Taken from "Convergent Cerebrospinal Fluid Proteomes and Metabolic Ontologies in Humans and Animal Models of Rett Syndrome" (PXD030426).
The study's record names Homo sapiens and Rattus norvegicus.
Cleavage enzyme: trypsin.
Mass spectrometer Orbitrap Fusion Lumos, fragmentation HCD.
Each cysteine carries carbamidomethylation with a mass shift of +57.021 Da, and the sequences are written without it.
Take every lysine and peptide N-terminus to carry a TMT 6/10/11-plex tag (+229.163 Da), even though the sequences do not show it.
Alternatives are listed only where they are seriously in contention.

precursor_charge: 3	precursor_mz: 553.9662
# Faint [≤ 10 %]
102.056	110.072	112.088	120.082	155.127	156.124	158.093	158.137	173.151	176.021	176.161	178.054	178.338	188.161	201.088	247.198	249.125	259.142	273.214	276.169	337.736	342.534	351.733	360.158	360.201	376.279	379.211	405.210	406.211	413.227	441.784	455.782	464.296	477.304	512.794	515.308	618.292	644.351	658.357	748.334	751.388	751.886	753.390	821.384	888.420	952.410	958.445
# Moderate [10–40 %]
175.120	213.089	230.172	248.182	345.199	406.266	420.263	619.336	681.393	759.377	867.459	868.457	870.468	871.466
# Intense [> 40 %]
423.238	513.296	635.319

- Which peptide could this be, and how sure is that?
  DKHADPDFTR
Conf.: firm

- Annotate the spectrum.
  m/z 110.07: Imm-H
m/z 112.09: Imm-R-NH3
m/z 120.08: Imm-F
m/z 158.09: y1-NH3
m/z 175.12: y1
m/z 213.09: int DP
m/z 230.17: cleaved tag
m/z 249.13: int FT
m/z 259.14: y2-NH3
m/z 276.17: y2
m/z 345.20: b1
m/z 351.73: b2^2
m/z 360.16: int PDF
m/z 406.21: y3-NH3
m/z 420.26: b3^2
m/z 423.24: y3
m/z 455.78: b4^2
m/z 513.30: b5^2
m/z 618.29: y5-NH3
m/z 619.34: b7^2
m/z 635.32: y5
m/z 658.36: y9^2
m/z 681.39: int KHAD
m/z 821.38: y7
m/z 958.45: y8

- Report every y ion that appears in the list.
  y1, y2, y3, y5, y7, y8 and y9.